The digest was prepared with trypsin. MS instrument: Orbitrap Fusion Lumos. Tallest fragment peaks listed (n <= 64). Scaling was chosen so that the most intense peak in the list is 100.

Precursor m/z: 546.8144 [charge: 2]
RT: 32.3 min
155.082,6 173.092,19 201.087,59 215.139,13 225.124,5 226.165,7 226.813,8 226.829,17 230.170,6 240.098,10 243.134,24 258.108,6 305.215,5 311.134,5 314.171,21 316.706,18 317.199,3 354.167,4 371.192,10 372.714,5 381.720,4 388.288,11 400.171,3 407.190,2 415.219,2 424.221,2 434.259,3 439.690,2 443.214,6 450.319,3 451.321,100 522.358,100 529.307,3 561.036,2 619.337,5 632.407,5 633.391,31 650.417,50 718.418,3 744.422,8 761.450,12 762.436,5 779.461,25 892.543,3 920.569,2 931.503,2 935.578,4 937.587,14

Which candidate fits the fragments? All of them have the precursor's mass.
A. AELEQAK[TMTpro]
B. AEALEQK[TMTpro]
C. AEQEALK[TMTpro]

AELEQAK[TMTpro], candidate A.

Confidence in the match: 98%
Explained peaks: 451.321 y1; 522.358 y2; 201.087 b2; 650.417 y3; 633.391 y3-NH3; 779.461 y4; 243.134 int EL; 314.171 b3; 173.092 a2; 215.139 int EL-CO; 761.450 y4-H2O; 240.098 int EQ-H2O; 371.192 int LEQ; 258.108 int EQ; 443.214 b4; 305.215 intact tag; 225.124 int EL-H2O; 632.407 y3-H2O; 762.436 y4-NH3; 381.720 y4-NH3++; 892.543 y5; 415.219 a4